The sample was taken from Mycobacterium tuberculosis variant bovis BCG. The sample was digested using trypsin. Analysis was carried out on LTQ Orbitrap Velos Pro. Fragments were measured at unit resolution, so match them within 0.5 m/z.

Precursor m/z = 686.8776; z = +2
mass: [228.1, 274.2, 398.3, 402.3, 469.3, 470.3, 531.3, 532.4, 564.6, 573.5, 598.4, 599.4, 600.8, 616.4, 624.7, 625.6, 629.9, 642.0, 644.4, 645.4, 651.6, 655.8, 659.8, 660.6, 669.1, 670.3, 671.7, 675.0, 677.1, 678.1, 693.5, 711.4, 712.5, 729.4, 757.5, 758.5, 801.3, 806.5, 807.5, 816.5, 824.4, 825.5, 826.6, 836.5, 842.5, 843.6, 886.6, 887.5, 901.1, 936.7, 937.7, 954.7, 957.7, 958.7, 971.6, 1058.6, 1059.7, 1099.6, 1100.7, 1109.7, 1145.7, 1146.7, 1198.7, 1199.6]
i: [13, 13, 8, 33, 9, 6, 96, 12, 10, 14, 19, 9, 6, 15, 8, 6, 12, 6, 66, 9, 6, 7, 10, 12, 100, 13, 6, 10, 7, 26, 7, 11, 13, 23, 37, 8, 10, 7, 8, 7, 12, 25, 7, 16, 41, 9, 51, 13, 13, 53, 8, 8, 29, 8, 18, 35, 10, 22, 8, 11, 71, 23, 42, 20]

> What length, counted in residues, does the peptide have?
12 residues in total.

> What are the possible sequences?
* NLSTAEILEQVR 99%

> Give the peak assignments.
531.3 = y4 | 1145.7 = y10 | 644.4 = y5 | 886.6 = y7 | 1198.7 = b11 | 842.5 = b8 | 757.5 = y6 | 1058.6 = y9 | 402.3 = y3 | 957.7 = y8 | 678.1 = p-H2O++ | 825.5 = b8-NH3 | 1146.7 = y10 iso1 | 729.4 = b7 | 1099.6 = b10 | 1199.6 = b11 iso1 | 598.4 = b6-H2O | 971.6 = b9 | 616.4 = b6 | 573.5 = y10++ | 887.5 = y7 iso1 | 228.1 = b2 | 274.2 = y2 | 824.4 = b8-H2O | 532.4 = y4 iso1 | 629.9 = y11++ | 711.4 = b7-H2O | 564.6 = y10-H2O++ | 1059.7 = y9 iso1 | 469.3 = b5-H2O | 843.6 = b8 iso1 | 645.4 = y5 iso1 | 758.5 = y6 iso1 | 1100.7 = b10 iso1 | 958.7 = y8 iso1 | 398.3 = b4-H2O | 826.6 = b8-NH3 iso1